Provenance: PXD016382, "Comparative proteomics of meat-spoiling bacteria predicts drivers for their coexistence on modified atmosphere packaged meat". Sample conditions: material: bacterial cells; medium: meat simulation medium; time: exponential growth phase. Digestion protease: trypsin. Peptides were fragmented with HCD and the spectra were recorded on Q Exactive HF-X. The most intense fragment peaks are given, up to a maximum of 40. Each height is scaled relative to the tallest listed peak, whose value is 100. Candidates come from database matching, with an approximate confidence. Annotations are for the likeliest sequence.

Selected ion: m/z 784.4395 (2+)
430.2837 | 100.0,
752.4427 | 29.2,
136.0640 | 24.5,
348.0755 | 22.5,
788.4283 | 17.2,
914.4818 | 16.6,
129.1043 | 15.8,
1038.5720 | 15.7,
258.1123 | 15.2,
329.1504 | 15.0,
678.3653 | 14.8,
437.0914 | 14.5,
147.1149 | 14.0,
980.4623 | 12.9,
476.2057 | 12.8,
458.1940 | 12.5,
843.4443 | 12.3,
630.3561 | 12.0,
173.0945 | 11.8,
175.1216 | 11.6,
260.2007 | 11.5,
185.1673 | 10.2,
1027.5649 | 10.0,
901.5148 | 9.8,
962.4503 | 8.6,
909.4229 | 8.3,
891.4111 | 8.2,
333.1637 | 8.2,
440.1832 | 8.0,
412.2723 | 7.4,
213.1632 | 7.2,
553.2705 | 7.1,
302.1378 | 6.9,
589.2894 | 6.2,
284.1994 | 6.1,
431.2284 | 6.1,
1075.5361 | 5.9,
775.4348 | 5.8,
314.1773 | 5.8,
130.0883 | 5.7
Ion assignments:
129.10	y1-H2O
130.09	y1-NH3
147.11	y1
185.17	a2
213.16	b2
260.20	y2
284.20	b3
630.36	y6
678.37	y13++
752.44	precursor-CH4SO++
775.43	precursor-H2O++
788.43	y8
901.51	y9
1038.57	y10
Possible sequences:
* VIAM(ox)VHLGTPSGEIK, very strong, 99%
Mods: oxidation on M4
Formula: C69H118N18O21S
Intensity explained: 32%
Neutral mass: 1566.864 Da
Order not shown by the fragments: V1-I2, M4-V5, G8-T9, P10-E13